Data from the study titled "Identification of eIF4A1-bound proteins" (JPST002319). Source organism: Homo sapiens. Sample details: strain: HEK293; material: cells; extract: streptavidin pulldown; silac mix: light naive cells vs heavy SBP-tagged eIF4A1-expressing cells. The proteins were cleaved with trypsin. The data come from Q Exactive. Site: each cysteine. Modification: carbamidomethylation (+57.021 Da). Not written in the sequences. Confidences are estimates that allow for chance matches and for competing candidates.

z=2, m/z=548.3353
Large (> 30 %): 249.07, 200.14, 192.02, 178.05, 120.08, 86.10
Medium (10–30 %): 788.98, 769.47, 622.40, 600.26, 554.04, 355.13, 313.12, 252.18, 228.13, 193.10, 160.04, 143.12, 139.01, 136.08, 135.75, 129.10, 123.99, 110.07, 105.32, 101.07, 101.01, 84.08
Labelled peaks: y_2 = 252.18 | y_6 = 622.40 | y_7 = 769.47 | b_2 = 228.13 | a_2 = 200.14 | Imm-L/I = 86.10 | Imm-F = 120.08
Shortlist:
* NLVFLGISPK[Label:13C(6)15N(2)]: weak